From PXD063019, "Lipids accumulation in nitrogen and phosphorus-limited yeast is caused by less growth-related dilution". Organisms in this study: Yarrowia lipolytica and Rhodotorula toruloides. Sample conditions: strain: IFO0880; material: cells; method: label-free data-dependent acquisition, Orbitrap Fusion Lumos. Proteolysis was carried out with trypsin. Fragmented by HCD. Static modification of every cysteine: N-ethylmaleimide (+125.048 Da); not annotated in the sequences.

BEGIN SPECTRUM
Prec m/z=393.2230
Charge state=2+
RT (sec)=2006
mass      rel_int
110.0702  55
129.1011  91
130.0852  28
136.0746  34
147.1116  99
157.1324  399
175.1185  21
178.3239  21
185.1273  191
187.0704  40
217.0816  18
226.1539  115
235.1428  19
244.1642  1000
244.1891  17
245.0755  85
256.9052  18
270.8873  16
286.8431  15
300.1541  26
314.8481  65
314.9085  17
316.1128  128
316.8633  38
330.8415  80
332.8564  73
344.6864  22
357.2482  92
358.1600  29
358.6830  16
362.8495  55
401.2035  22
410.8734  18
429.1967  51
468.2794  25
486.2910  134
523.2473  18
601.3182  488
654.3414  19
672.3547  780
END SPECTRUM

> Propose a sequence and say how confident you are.
LADELPK
Est. probability: 0.99

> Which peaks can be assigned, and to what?
y1-H2O (129.1011); y1-NH3 (130.0852); y1 (147.1116); a2 (157.1324); b2 (185.1273); AD internal (187.0704); DE-CO internal (217.0816); y2-H2O (226.1539); y2 (244.1642); DE internal (245.0755); b3 (300.1541); ADE internal (316.1128); y3 (357.2482); DEL internal (358.1600); a4 (401.2035); b4 (429.1967); y4-H2O (468.2794); y4 (486.2910); y5 (601.3182); y6-H2O (654.3414); y6 (672.3547)

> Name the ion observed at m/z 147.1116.
The m/z 147.1116 peak is y1, meaning the last residue (K), charge 1+.